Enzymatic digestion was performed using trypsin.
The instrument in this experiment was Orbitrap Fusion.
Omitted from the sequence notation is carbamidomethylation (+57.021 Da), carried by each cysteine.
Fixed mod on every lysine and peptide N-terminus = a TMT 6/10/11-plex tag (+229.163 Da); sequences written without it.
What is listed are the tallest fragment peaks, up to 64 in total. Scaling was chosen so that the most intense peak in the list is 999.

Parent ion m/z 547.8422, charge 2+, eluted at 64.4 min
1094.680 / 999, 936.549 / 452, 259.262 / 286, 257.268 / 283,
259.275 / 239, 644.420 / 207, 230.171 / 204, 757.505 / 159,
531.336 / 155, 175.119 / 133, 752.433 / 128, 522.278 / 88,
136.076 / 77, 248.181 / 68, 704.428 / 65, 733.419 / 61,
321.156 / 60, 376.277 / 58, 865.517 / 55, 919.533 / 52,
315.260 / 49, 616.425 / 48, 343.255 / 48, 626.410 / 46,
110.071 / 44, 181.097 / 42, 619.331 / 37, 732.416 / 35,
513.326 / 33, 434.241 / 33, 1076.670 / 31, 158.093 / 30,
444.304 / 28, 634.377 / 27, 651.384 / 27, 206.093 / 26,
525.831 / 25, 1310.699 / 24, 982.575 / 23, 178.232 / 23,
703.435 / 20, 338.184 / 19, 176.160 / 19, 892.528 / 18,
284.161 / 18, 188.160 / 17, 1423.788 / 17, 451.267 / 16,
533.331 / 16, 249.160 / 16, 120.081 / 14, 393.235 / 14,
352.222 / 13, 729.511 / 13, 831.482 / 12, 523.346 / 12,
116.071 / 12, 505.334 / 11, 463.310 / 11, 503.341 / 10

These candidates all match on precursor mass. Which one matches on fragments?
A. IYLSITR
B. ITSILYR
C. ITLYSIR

Candidate B.

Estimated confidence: 99%
Annotation: Y immonium (136.076) | y1-NH3+ (158.093) | y1+ (175.119) | cleaved tag (230.171) | a1+ (315.260) | y2-NH3+ (321.156) | y2+ (338.184) | b1+ (343.255) | y3-NH3+ (434.241) | b2+ (444.304) | y3+ (451.267) | a3+ (503.341) | b3-H2O+ (513.326) | b3+ (531.336) | a4+ (616.425) | b4-H2O+ (626.410) | b4+ (644.420) | y5+ (651.384) | a5+ (729.511) | y6+ (752.433) | b5+ (757.505) | precursor+ (1094.680)